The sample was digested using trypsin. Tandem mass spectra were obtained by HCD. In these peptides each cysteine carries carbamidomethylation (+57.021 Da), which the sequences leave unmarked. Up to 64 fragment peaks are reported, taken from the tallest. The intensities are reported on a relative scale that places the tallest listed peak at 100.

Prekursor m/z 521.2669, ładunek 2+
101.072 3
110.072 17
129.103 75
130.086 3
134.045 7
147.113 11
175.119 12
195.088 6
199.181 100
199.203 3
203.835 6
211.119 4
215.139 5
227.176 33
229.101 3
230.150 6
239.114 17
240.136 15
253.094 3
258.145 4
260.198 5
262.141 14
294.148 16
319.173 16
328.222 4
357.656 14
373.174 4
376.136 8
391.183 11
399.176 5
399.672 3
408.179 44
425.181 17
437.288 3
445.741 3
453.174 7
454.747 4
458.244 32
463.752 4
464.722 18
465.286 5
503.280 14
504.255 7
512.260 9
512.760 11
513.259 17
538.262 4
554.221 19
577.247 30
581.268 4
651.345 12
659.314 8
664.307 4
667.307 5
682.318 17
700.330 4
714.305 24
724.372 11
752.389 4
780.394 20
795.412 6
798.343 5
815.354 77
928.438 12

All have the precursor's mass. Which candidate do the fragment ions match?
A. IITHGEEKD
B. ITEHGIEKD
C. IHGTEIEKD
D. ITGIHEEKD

Result: A, IITHGEEKD. Matched b and y ions: 16 for A, 10 for B, 9 for C and 9 for D.

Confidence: high, 99%
Fragment annotation: 134.045 is y1, 262.141 is y2, 391.183 is y3, 577.247 is y5, 714.305 is y6, 357.656 is y6^2, 815.354 is y7, 408.179 is y7^2, 928.438 is y8, 464.722 is y8^2, 227.176 is b2, 328.222 is b3, 465.286 is b4, 651.345 is b6, 780.394 is b7, 454.747 is b8^2, 373.174 is y3-H2O, 399.176 is y7-H2O^2, 399.672 is y7-NH3^2, 445.741 is b8-H2O^2, 199.181 is a2, 437.288 is a4, 752.389 is a7, 512.260 is p-H2O^2, 195.088 is internal HG, 211.119 is internal TH-CO, 215.139 is internal IT, 230.150 is internal EK-CO, 239.114 is internal TH, 240.136 is internal EK-H2O, 258.145 is internal EK, 425.181 is internal THGE, 453.174 is internal HGEE, 110.072 is Imm-H, 512.760 is p-H2O^2 isotope